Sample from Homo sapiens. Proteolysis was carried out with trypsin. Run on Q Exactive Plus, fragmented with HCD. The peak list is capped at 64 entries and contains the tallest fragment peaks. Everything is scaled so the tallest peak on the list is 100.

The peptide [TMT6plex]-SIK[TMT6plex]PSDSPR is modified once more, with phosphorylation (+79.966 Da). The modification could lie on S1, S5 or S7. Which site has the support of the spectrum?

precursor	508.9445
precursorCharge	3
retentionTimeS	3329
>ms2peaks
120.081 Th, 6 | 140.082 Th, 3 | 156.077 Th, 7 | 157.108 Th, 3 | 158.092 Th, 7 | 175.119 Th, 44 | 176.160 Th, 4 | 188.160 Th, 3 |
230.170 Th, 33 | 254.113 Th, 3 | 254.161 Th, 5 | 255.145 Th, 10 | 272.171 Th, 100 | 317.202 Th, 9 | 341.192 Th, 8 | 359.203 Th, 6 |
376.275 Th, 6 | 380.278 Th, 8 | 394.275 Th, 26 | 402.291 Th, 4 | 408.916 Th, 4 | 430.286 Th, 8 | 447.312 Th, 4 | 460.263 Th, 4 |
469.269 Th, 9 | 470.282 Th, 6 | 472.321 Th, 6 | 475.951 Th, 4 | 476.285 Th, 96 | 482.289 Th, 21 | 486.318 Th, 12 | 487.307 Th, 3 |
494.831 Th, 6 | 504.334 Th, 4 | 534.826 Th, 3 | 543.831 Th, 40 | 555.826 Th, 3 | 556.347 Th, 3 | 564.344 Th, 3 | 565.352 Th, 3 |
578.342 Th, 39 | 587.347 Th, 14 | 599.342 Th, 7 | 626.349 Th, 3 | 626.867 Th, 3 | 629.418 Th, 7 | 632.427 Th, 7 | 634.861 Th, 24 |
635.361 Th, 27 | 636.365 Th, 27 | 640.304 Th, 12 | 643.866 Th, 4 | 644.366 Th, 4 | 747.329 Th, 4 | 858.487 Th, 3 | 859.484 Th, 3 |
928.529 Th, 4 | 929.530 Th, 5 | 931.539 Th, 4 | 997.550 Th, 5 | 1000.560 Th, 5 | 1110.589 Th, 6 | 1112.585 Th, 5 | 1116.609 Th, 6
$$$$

The site turns out to be S7: [TMT6plex]-SIK[TMT6plex]PSDS[Phospho]PR. The assignment to S7 agrees with b5^2 at 486.318 and b6^2 at 543.831, while the assignment to S5 does not. Supporting ion data: b3^2 at 394.275, b5^2 at 486.318 and b6^2 at 543.831. Fit: S7, not S1.

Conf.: very strong, 98%
Ions assigned:
y2	272.17
p-H3PO4^3	476.29
y1	175.12
b6^2	543.83
b7-H3PO4^2	578.34
whole tag	230.17
b3^2	394.28
y6-H3PO4	640.30
b5^2	486.32
y2-NH3	255.15
b1	317.20
y3-H3PO4	341.19
b2	430.29
y1-NH3	158.09
y2-H2O	254.16
a2	402.29
b6-H2O^2	534.83
b8-H3PO4^2	626.87
y8-H3PO4^2	555.83
y1-H2O	157.11